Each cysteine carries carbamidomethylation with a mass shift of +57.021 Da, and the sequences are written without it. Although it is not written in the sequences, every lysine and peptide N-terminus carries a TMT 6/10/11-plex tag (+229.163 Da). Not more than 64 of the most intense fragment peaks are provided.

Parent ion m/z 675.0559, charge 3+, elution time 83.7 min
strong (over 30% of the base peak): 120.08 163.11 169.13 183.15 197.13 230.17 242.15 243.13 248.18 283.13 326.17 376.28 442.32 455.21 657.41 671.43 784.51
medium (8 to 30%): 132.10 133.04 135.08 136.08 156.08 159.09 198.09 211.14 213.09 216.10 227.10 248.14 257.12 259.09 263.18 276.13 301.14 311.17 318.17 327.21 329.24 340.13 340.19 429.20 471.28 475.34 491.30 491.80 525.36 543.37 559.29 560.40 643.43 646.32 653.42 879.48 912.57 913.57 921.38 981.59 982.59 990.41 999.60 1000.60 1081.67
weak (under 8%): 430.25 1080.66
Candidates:
* VLTQLQSVPVEEPLEL - almost certain, 99%
Elemental formula: C89[13C]4H156N19[15N]O29 | Calculated monoisotopic mass: 2022.1452 Da | Explained intensity: 41% | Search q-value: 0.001 | From protein: Homeobox protein SIX5 (SIX5, Q8N196) | Location: 724-739 | Taxon: Homo sapiens
Labelled peaks:
ion	m/z
b4	671.43
cleaved tag	230.17
y2-H2O	243.13
b5	784.51
int. PVEE	455.21
int. PVE	326.17
b2	442.32
b1	329.24
b7-H2O isotope	982.59
b3	543.37
b7-H2O	981.59
y1	132.10
int. EPL	340.19
b3-H2O	525.36
a4	643.43
b7	999.60
y4	471.28
b6 isotope	913.57
b6	912.57
b4-H2O	653.42
b8-H2O	1080.66

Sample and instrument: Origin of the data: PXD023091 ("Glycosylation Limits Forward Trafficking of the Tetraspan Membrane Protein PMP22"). Material from Homo sapiens was analysed. Recorded for this sample: strain: HEK293; material: cell lysate; treatment: anti-myc co-immunoprecipitation (PMP22 bait); extract: anti-myc immunoprecipitate; method: TMT 6-plex, MudPIT LC-MS/MS. Proteins were subjected to digestion with trypsin. Tandem mass spectra were obtained by HCD.